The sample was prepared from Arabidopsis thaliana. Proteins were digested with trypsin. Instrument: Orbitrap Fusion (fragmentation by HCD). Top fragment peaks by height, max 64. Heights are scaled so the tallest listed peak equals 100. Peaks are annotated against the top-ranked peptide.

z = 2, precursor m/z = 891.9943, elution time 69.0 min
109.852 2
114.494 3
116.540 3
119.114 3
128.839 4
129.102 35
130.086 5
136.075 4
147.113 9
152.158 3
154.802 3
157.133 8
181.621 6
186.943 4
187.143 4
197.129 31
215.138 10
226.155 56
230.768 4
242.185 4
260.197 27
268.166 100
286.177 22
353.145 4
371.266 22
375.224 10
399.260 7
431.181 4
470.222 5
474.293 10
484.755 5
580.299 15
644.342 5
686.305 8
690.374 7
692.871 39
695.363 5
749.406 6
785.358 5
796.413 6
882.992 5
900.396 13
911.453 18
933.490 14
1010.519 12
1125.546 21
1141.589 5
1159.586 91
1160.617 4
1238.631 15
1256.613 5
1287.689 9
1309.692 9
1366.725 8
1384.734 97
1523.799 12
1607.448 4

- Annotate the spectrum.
  129.102 -> y1-H2O+, 130.086 -> y1-NH3+, 147.113 -> y1+, 187.143 -> a2+, 197.129 -> b2-H2O+, 215.138 -> b2+, 226.155 -> int PK, 242.185 -> y2-H2O+, 260.197 -> y2+, 268.166 -> b3-H2O+, 286.177 -> b3+, 371.266 -> a4+, 375.224 -> y3+, 399.260 -> b4+, 431.181 -> int TDVD, 470.222 -> int PEGSV, 474.293 -> y4+, 580.299 -> y11++, 644.342 -> y12++, 690.374 -> y6+, 692.871 -> y13++, 749.406 -> y14++, 882.992 -> parent-H2O++, 933.490 -> y9+, 1159.586 -> y11+, 1287.689 -> y12+, 1309.692 -> b13+, 1366.725 -> y13-H2O+, 1384.734 -> y13+, 1523.799 -> b15+

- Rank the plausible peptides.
  LTAIPKPEGSVTDVDLK
ID confidence: confident, 99%
Next best: none in contention

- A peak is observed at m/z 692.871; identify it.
  The m/z 692.871 peak is y13++, meaning the last 13 residues (PKPEGSVTDVDLK), charge 2+.

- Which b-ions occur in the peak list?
  b2, b3, b4, b13 and b15.